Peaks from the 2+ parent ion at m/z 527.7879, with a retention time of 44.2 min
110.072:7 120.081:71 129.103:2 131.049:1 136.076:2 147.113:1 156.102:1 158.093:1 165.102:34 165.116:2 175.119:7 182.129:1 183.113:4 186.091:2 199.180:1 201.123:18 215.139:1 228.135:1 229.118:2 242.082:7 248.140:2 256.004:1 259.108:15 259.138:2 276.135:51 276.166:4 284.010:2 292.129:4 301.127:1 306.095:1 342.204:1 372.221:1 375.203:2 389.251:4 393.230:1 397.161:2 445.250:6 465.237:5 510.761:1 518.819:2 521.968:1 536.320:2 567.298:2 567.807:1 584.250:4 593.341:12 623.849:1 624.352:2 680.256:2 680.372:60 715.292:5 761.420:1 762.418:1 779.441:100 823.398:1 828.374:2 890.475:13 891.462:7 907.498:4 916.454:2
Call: FQVSGFLTR
Assignment confidence: 0.99
Modifications: none | Molecular formula: C49H75N13O13 | Calculated monoisotopic mass: 1053.5607 Da | Share of listed intensity explained: 73% | Backbone bonds with an ion: 8 of 8 | Organism: Homo sapiens | Order not shown by the fragments: none
Identified fragments:
y1	175.119
y2	276.166
y3	389.251
y4	536.320
y5	593.341
y6	680.372
y7	779.441
y8	907.498
b2	276.135
b3	375.203
y1-17	158.093
y2-17	259.138
y3-17	372.221
y7-17	762.418
y8-17	890.475
y8-18(2+)	445.250
b2-17	259.108
a2	248.140
int. LT	215.139
int. QV	228.135
int. SGF	292.129
F immonium	120.081

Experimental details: Organism of origin: Homo sapiens. Fragmentation used: HCD.